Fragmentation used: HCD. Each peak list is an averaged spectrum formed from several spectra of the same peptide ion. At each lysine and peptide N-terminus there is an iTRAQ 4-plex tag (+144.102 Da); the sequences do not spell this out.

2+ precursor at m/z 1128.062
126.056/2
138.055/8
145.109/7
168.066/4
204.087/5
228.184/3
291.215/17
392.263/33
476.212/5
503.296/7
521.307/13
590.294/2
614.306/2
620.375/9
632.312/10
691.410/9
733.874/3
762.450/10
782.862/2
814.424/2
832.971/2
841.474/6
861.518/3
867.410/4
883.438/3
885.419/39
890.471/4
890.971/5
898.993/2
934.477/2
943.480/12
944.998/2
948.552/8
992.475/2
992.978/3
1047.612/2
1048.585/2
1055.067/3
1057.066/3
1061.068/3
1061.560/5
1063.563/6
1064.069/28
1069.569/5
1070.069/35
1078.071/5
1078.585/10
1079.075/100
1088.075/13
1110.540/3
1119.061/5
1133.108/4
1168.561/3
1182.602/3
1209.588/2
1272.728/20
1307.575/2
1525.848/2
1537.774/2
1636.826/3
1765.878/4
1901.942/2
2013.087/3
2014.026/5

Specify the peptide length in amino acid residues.
Peptide length = 18 residues.

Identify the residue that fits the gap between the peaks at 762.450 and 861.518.
With a residue mass of 99.068, valine (V) matches the gap of 99.068.

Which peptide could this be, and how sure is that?
SEDRPSS[+79.9663]PQVSVAAVETK, probability 0.95; alternatively SEDRPS[+79.9663]SPQVSVAAVETK, probability 0.05
The doubt is over which residue is modified.

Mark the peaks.
145.109	whole tag
291.215	y1+
392.263	y2+
476.212	b3+
503.296	y3-H2O+
521.307	y3+
614.306	b4-H2O+
620.375	y4+
632.312	b4+
691.410	y5+
733.874	b13-H3PO4++
762.450	y6+
782.862	b13++
841.474	y15-H3PO4++
861.518	y7+
885.419	b7-H3PO4+
898.993	y16-H3PO4++
948.552	y8+
1047.612	y9+
1079.075	p-H3PO4++
1110.540	b9-H3PO4+
1119.061	p-H2O++
1272.728	y11+
1307.575	b10+
1525.848	y14-H3PO4+
1537.774	b14-H3PO4+
1765.878	b16-H3PO4+

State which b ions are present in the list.
b3, b4, b10 and b13.

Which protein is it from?
TP53-binding protein 1 (Tp53bp1, P70399), residues 262 to 279.

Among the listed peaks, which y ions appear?
y1, y2, y3, y4, y5, y6, y7, y8, y9 and y11.